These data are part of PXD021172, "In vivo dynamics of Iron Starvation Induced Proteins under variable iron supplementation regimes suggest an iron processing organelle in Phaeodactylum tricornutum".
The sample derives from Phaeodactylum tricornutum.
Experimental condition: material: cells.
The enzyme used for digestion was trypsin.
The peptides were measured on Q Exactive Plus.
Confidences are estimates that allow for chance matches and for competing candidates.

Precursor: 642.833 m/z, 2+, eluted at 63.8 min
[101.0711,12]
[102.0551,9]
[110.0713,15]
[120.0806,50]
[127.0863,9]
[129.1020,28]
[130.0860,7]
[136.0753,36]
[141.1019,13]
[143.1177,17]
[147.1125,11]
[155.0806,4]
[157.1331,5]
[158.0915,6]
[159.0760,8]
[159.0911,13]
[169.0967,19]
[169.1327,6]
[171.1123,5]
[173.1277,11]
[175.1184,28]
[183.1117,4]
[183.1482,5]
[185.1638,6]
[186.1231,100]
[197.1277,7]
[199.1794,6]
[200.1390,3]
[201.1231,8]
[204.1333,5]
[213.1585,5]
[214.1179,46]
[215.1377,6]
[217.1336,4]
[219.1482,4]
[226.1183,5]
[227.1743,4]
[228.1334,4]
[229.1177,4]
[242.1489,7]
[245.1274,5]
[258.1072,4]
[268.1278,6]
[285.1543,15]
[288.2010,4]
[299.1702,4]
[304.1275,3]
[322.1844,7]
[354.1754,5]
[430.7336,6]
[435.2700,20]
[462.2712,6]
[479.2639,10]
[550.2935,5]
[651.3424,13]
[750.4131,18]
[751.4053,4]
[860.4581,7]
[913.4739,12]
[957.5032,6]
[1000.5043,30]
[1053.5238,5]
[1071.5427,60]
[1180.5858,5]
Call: NVASYVTDIFR (prob. 99%)
Modifications: none | Formula: C58H89N15O18 | Explained intensity: 65% | Bonds covered: 9 of 10 | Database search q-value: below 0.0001 | Protein: cysteine--tRNA ligase (PHATRDRAFT_26346, B7FUX6) | Position in protein: 449-459 | Order taken from the database: N1-V2
Peak identities: y1 (175.1184), y2 (322.1844), y3 (435.2700), y4 (550.2935), y5 (651.3424), y6 (750.4131), y7 (913.4739), y8 (1000.5043), y9 (1071.5427), b2 (214.1179), b3 (285.1543), y1-17 (158.0915), y9-18 (1053.5238), b3-17 (268.1278), b4-18 (354.1754), a2 (186.1231), int(VA-28) (143.1177), int(AS) (159.0760), int(VA) (171.1123), int(VT-28) (173.1277), int(VT-18) (183.1117), int(VT) (201.1231), int(DI) (229.1177), imm(F) (120.0806), imm(Y) (136.0753)